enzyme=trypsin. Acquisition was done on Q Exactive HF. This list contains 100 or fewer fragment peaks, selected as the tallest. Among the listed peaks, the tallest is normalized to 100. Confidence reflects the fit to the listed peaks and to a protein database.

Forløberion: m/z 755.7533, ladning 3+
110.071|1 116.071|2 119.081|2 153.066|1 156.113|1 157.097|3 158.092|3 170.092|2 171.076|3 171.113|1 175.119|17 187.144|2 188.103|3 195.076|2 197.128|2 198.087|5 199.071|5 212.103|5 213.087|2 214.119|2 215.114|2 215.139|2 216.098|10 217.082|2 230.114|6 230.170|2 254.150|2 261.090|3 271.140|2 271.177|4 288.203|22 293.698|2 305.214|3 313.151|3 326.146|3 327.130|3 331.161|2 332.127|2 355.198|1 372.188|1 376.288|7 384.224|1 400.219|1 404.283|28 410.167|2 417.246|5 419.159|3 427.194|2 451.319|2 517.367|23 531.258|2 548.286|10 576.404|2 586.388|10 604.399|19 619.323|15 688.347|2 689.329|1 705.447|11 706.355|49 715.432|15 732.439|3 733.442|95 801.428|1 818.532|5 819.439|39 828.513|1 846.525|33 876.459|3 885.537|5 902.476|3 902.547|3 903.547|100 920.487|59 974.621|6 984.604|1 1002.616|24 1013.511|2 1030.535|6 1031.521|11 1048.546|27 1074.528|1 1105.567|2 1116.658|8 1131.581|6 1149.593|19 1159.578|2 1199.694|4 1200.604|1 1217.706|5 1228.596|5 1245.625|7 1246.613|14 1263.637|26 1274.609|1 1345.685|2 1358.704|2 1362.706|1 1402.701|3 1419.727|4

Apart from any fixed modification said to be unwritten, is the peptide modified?
Yes. What should be reported: a TMTpro tag on the N-terminus.

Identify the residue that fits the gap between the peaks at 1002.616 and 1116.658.
The gap equals 114.042 and corresponds to asparagine (N), which has a residue mass of 114.043.

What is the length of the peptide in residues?
It contains 18 residues.

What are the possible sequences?
(tmtpro)-VLSELGVNTQTLSAMEIR (firm, 99%)

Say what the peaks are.
b6 at 903.547, b4 at 733.442, y8 at 920.487, y6 at 706.355, y7 at 819.439, b5 at 846.525, b1 at 404.283, y9 at 1048.546, y11 at 1263.637, b7 at 1002.616, b2 at 517.367, y2 at 288.203, b3 at 604.399, y10 at 1149.593, y1 at 175.119, y5 at 619.323, b4-H2O at 715.432, y11-NH3 at 1246.613, a4 at 705.447, y9-NH3 at 1031.521, y4 at 548.286, b3-H2O at 586.388, NT internal at 216.098, b8 at 1116.658, a1 at 376.288, y11-H2O at 1245.625, y9-H2O at 1030.535, a7 at 974.621, TQ internal at 230.114, y10-H2O at 1131.581, b9 at 1217.706, b6-H2O at 885.537, y3 at 417.246, a5 at 818.532, NT-H2O internal at 198.087, TQ-H2O internal at 212.103, SE-H2O internal at 199.071, y13 at 1419.727, b9-H2O at 1199.694, y2-NH3 at 271.177, y8-H2O at 902.476, SAME internal at 419.159, whole tag at 305.214, NT-CO internal at 188.103, TQT-H2O internal at 313.151, y13-NH3 at 1402.701, GV internal at 157.097, y1-NH3 at 158.092, ME internal at 261.090, VN internal at 214.119, TL internal at 215.139, TL-CO internal at 187.144, TQT internal at 331.161, y6-H2O at 688.347, y4-NH3 at 531.258, SE internal at 217.082, GVN internal at 271.140, AME internal at 332.127, TL-H2O internal at 197.128, a3 at 576.404, y12-NH3 at 1345.685, LG internal at 171.113, b7-H2O at 984.604, b5-H2O at 828.513, y12 at 1362.706, y3-NH3 at 400.219, GVNT internal at 372.188, y6-NH3 at 689.329, y7-H2O at 801.428, LGVN internal at 384.224

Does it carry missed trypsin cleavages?
Missed sites: 0.

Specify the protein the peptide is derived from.
Isoleucine--tRNA ligase, mitochondrial (Iars2, A0A0G2K261), residues 164 to 181; the same sequence is also encoded elsewhere (other genes: 1).